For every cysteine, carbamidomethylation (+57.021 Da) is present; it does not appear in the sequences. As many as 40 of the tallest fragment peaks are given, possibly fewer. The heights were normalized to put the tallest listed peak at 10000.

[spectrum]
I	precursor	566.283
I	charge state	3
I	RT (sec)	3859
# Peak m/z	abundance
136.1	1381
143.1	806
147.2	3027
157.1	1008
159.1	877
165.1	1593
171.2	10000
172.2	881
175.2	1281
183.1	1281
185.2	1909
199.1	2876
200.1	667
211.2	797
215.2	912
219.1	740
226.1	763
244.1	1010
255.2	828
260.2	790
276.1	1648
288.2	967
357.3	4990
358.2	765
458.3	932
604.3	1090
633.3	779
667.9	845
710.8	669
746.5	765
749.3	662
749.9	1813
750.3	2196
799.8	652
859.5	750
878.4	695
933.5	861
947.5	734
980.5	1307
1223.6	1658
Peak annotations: 136.1 (imm Y), 147.2 (y1), 171.2 (a2), 199.1 (b2), 260.2 (y2), 357.3 (y3), 358.2 (y3 iso1), 458.3 (y4), 604.3 (y5-17), 749.9 (y12(2+)), 799.8 (y13(2+)), 947.5 (b8), 980.5 (y8), 1223.6 (y10)
Rank 1: VVFQDKDDEYTPLK [secure]
Mods: none; Theoretical neutral mass: 1695.8356 Da; Backbone bonds with an ion: 9 of 13; Neutral mass: 1695.827 Da; Residues whose order the peaks leave open: F3-Q4, D5-K6, E9-Y10

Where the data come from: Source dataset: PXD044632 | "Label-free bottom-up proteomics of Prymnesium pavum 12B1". The sample comes from Prymnesium parvum. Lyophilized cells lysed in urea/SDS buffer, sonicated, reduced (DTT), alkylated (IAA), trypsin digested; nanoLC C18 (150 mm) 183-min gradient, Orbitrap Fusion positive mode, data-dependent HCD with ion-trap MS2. Sample details: strain: 12B1; material: lyophilized cell pellet; extract: tryptic peptides (urea/SDS lysate). The digesting enzyme was trypsin. Fragmentation: HCD; instrument: Orbitrap Fusion. Expect fragment mass errors of up to 0.5 m/z.